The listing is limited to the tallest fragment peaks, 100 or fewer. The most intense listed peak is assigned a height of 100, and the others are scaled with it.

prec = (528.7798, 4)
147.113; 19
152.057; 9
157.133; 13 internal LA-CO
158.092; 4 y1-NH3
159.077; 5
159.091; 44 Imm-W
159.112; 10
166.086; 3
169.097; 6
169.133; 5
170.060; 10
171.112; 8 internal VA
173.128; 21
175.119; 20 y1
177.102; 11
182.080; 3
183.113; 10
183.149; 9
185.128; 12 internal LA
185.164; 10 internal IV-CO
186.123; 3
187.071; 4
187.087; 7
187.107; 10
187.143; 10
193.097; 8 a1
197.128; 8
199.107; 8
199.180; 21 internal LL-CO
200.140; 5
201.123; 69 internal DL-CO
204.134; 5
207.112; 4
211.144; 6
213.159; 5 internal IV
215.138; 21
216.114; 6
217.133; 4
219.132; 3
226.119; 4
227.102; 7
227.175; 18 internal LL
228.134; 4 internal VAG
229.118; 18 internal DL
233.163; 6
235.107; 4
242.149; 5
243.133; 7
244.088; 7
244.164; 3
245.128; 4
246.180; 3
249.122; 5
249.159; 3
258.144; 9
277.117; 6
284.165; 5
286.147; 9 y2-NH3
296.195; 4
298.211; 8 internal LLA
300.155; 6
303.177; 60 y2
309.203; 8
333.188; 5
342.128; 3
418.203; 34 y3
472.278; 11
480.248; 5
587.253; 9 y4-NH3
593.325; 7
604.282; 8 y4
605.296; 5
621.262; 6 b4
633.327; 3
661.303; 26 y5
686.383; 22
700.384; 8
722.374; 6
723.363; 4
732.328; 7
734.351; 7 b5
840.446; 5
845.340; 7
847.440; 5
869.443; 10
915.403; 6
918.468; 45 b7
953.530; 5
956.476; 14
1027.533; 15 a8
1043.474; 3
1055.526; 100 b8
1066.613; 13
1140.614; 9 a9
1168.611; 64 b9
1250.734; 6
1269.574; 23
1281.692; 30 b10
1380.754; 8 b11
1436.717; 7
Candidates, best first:
  (+57.02)-YREDLLAHLIVAGWDQR	0.70

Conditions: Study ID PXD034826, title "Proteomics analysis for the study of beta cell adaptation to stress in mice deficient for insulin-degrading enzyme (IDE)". In terms of species, the sample is from Mus musculus. The study asks how deficiency of insulin-degrading enzyme (IDE) affects protein homeostasis and the unfolded protein response in pancreatic beta cells. Islets from three IDE knockout and three wild-type non-obese diabetic (NOD) mice were compared by label-free proteomics, each sample injected three times. Digested with trypsin. What were the spectra measured on? timsTOF. Fragment peaks have been charge-reduced to 1+ wherever their charge could be determined.